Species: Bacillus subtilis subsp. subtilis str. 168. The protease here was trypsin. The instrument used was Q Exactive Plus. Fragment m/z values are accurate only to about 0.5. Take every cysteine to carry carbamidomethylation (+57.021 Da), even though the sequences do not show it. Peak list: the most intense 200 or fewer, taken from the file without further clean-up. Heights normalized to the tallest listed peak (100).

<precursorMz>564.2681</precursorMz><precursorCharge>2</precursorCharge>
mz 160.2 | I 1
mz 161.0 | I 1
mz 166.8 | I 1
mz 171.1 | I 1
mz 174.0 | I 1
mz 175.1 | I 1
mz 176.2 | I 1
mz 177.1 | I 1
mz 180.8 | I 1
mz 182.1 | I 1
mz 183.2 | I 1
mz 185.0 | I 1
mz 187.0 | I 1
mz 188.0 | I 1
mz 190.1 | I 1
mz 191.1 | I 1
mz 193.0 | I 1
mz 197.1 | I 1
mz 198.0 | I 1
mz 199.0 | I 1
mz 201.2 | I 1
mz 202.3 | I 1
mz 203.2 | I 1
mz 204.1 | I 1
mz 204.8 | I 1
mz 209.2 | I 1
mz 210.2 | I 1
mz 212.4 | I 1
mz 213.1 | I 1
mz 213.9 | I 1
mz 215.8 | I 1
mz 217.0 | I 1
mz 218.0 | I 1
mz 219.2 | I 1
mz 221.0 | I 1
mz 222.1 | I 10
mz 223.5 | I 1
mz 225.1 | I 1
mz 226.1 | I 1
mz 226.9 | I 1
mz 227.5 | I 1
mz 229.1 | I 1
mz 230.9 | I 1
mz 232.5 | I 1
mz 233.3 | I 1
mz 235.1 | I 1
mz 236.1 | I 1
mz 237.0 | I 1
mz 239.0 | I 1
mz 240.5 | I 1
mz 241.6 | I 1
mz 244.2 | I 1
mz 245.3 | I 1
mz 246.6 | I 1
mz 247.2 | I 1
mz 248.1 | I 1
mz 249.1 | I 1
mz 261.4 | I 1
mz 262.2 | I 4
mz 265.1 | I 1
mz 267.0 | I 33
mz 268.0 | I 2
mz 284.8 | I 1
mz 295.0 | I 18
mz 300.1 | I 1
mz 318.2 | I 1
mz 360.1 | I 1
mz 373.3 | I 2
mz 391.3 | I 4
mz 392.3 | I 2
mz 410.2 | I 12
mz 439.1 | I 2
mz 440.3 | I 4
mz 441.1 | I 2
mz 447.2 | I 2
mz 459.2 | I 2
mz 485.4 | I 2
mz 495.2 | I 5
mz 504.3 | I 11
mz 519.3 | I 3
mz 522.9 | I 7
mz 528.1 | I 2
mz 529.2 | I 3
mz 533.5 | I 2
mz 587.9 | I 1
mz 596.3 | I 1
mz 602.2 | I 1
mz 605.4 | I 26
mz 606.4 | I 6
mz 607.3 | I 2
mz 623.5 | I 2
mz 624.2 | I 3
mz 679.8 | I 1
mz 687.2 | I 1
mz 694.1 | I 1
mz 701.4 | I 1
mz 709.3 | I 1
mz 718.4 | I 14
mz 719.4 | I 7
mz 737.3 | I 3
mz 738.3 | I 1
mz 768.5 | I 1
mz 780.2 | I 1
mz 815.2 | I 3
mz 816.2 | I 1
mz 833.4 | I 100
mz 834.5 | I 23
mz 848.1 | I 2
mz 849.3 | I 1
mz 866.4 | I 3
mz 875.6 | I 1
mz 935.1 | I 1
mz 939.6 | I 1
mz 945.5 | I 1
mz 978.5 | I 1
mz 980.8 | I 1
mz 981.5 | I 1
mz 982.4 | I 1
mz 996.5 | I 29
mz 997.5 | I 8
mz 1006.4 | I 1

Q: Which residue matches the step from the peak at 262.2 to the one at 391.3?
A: The interval measures 129.1 and matches glutamate (E), residue mass 129.0.

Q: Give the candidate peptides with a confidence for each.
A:
1) MYDLTLEDK (prob. 0.99)

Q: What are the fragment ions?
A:
262.2	y2
267.0	a2
295.0	b2
373.3	y3-H2O
391.3	y3
410.2	b3
495.2	a4
504.3	y4
605.4	y5
624.2	b5
718.4	y6
737.3	b6
738.3	b6 isotope
833.4	y7
834.5	y7 isotope
866.4	b7
996.5	y8
997.5	y8 isotope

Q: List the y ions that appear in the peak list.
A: y2, y3, y4, y5, y6, y7 and y8.

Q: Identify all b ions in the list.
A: b2, b3, b5, b6 and b7.

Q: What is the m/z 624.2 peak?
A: The peak at m/z 624.2 belongs to b5, i.e. the first 5 residues (MYDLT), charge 1+.